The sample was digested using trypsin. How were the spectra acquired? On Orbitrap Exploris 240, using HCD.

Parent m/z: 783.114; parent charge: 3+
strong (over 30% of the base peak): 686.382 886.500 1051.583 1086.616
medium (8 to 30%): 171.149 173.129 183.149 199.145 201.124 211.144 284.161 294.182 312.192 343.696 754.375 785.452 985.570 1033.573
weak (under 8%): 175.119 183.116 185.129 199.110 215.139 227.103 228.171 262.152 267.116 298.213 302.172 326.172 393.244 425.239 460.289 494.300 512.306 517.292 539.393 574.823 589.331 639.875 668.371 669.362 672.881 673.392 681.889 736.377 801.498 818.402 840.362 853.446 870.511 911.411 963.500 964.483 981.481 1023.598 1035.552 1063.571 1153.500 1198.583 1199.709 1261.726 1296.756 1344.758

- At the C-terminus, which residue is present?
  R (arginine).

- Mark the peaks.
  {"a2": 171.149, "int TV-CO": 173.129, "y1": 175.119, "int PI-CO": 183.149, "int PE-CO": 199.110, "b2": 199.145, "int TV": 201.124, "int PI": 211.144, "int IT": 215.139, "int PE": 227.103, "int VK": 228.171, "y2": 262.152, "int TVT-H2O": 284.161, "int PIT-H2O": 294.182, "b3": 298.213, "int TVT": 302.172, "int PIT": 312.192, "int VPE": 326.172, "y6++": 343.696, "int VPEV": 425.239, "y4": 460.289, "int PITVT": 512.306, "b9-H2O++": 517.292, "b5": 539.393, "b10++": 574.823, "y5": 589.331, "y12-H2O++": 639.875, "y6-H2O": 668.371, "y6-NH3": 669.362, "b12-H2O++": 672.881, "b12++": 681.889, "y6": 686.382, "y7": 785.452, "b8-H2O": 870.511, "y8": 886.500, "y9": 985.570, "b9-H2O": 1033.573, "b9": 1051.583, "y10": 1086.616, "y11": 1199.709, "b11": 1261.726, "y12": 1296.756, "b12-H2O": 1344.758}

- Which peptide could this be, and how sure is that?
    VVVKLFDSYPITVTVPEVVSR (99%)

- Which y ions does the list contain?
  y1, y2, y4, y5, y6, y7, y8, y9, y10, y11 and y12.